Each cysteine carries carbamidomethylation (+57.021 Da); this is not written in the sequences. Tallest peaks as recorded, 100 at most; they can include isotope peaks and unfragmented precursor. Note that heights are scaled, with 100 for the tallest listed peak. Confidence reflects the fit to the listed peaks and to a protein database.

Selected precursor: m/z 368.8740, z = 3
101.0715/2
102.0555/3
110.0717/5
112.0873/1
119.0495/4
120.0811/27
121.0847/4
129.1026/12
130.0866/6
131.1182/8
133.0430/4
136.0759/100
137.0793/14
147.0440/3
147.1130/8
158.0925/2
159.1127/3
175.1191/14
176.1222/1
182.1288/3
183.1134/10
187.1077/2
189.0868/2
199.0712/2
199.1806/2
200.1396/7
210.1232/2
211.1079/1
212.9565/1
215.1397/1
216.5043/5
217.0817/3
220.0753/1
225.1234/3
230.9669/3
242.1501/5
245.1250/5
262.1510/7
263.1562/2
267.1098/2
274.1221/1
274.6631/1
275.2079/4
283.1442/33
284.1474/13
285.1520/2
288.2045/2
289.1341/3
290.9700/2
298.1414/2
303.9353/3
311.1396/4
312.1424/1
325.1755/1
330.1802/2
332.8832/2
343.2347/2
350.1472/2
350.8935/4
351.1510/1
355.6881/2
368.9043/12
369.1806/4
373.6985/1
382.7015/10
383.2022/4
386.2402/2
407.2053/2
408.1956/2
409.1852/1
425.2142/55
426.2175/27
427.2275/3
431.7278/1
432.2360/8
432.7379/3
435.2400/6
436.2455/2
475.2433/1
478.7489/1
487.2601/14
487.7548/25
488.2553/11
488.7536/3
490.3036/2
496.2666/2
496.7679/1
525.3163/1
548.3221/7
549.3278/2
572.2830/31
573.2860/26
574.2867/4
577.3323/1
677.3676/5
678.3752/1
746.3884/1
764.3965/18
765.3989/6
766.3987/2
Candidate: IQVSELCKK
How sure: 0.99
Precursor error: -0.6 ppm; Bond coverage: 8 of 8; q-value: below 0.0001; From protein: Golgi apparatus protein 1 (Glg1, Q61543); Residues: 281-289; Organism: Mus musculus; Measured neutral mass: 1103.600 Da; Order taken from the database: none
Annotated peaks: 101.0715: imm. Q, 102.0555: imm. E, 129.1026: y1-H2O, 130.0866: y1-NH3, 133.0430: imm. C(cam), 147.1130: y1, 225.1234: b2-NH3, 242.1501: b2, 274.6631: y4²⁺, 275.2079: y2, 330.1802: y5-H2O²⁺, 373.6985: y6-H2O²⁺, 382.7015: y6²⁺, 383.2022: y6²⁺ iso1, 432.2360: y7²⁺, 432.7379: y7²⁺ iso1, 435.2400: y3, 436.2455: y3 iso1, 487.2601: y8-H2O²⁺, 487.7548: y8-NH3²⁺, 488.2553: y8-NH3²⁺ iso1, 488.7536: y8-NH3²⁺ iso2, 496.2666: y8²⁺, 496.7679: y8²⁺ iso1, 548.3221: y4, 549.3278: y4 iso1, 677.3676: y5, 678.3752: y5 iso1, 746.3884: y6-H2O, 764.3965: y6, 765.3989: y6 iso1, 766.3987: y6 iso2

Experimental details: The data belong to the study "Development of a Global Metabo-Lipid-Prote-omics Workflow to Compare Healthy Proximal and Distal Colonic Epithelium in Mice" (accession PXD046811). Sample from Mus musculus. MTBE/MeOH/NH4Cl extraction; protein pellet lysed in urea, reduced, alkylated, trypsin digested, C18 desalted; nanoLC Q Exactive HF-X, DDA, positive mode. Recorded for this sample: genotype: wild type; health: healthy. The peptides come from proteins digested with trypsin. Instrument = Q Exactive HF-X; fragmentation = HCD.